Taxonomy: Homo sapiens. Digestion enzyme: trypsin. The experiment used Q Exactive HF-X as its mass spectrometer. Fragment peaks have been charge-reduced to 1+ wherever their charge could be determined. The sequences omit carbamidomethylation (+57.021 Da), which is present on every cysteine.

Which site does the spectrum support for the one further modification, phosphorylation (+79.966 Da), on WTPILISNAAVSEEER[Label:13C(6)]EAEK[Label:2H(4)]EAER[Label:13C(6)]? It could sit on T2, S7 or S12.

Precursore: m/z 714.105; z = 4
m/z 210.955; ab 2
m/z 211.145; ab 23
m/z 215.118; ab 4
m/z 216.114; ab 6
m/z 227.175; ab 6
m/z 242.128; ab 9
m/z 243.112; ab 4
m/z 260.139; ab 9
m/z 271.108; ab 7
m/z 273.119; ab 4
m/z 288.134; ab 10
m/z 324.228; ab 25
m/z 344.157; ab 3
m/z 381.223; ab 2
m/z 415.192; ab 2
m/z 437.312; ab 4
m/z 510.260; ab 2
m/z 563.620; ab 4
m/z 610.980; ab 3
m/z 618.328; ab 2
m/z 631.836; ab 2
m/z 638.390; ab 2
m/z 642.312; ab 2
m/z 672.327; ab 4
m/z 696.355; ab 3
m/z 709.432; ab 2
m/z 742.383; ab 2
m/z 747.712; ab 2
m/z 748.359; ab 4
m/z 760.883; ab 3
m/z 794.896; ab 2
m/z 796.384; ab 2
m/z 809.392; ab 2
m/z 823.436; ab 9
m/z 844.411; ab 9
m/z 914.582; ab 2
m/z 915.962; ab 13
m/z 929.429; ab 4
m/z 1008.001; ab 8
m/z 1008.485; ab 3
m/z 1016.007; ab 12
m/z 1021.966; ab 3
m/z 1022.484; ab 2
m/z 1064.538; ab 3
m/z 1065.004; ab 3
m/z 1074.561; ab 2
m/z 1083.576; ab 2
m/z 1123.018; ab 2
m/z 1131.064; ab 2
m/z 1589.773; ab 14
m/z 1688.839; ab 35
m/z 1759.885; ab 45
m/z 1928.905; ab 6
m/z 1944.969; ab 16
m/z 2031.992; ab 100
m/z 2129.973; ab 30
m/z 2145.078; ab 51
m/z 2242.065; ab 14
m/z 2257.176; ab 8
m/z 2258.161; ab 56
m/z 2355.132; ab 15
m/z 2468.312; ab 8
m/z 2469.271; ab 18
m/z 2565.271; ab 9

The modification lies on S12, hence WTPILISNAAVS[Phospho]EEER[Label:13C(6)]EAEK[Label:2H(4)]EAER[Label:13C(6)]. S12 accounts for y15++ at 929.429, y17++ at 1021.966 and y16 at 1928.905, which S7 cannot do. S12 fits b2 at 288.134, y16 at 1928.905 and y18 at 2129.973; the alternative, T2, fails to.

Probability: 0.99
Fragment matches: 211.145 [internal PI], 227.175 [internal IL], 260.139 [a2], 273.119 [internal SNA], 288.134 [b2], 324.228 [internal PIL], 344.157 [internal SNAA], 381.223 [y3], 437.312 [internal PILI], 510.260 [y4], 631.836 [y10++], 638.390 [internal PILISN], 696.355 [y11++], 748.359 [y19+++], 760.883 [y12++], 915.962 [y16-H3PO4++], 929.429 [y15++], 1021.966 [y17++], 1589.773 [y13-H3PO4], 1688.839 [y14-H3PO4], 1759.885 [y15-H3PO4], 1928.905 [y16], 1944.969 [y17-H3PO4], 2031.992 [y18-H3PO4], 2129.973 [y18], 2145.078 [y19-H3PO4], 2258.161 [y20-H3PO4], 2468.312 [y22-H3PO4]